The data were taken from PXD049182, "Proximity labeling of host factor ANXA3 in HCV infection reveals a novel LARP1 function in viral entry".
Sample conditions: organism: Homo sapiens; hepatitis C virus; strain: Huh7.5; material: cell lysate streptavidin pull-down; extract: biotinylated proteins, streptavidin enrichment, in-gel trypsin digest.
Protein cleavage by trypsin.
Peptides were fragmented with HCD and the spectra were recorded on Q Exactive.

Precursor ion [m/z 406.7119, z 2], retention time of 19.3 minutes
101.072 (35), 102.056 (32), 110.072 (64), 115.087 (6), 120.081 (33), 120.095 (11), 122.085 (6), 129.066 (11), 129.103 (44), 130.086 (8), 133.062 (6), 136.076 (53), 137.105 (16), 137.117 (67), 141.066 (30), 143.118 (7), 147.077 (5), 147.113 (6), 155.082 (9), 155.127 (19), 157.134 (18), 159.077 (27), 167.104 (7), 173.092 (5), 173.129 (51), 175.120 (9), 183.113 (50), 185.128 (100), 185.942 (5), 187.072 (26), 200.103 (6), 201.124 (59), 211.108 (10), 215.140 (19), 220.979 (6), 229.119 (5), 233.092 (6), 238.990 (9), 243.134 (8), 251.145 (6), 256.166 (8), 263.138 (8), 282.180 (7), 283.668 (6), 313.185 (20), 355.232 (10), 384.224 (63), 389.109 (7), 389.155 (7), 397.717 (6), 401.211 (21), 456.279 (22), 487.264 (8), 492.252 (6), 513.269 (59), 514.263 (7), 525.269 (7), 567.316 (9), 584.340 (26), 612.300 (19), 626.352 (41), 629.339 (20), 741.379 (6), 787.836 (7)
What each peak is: y1 (185.128); y2 (313.185); y3 (384.224); y4 (513.269); y5 (626.352); y6 (741.379); b2 (187.072); a2 (159.077); immonium Q (101.072); immonium E (102.056)
Putative peptide: ADLEAQR(+10), 99%
Elemental formula: C26[13C]6H55N7[15N]4O13; Backbone bonds with an ion: 6 of 6; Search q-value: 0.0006; Measured neutral mass: 811.409 Da